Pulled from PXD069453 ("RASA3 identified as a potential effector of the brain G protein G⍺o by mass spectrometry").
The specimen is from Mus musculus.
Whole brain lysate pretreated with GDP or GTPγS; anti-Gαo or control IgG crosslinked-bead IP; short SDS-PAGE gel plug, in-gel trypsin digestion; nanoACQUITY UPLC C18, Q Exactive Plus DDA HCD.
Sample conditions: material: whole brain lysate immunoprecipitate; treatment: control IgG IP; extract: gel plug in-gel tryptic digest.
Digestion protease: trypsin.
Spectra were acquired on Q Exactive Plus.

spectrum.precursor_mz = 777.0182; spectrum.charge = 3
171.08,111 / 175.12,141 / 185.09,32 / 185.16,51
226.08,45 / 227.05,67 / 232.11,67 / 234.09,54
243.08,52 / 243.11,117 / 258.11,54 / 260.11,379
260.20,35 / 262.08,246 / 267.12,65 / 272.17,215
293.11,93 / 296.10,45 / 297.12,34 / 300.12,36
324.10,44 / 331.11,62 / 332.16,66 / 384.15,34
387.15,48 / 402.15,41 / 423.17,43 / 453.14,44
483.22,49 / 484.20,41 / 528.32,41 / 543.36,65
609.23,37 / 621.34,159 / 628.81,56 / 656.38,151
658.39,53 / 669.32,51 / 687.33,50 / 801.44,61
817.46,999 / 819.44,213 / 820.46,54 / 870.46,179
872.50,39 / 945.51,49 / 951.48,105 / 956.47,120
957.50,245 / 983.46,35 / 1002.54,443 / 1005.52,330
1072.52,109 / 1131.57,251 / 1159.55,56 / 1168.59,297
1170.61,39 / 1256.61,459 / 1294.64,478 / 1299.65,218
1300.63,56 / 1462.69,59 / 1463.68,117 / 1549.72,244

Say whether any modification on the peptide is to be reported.
Yes; carbamidomethylation on C2.

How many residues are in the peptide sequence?
The peptide is 19 residues long.

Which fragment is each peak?
175.12: y1; 272.17: y2; 528.32: y4; 656.38: y5; 819.44: y6; 1005.52: y7; 1168.59: y8; 1462.69: y10; 1549.72: y11; 262.08: b2; 331.11: b3-18; 402.15: b4-18; 234.09: a2

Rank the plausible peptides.
TC[+57.0215]SASSSVSYMYWYQQKPR, very strong, 99%

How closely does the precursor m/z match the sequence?
With a calculated m/z of 777.0174, the error comes to +1.0 ppm.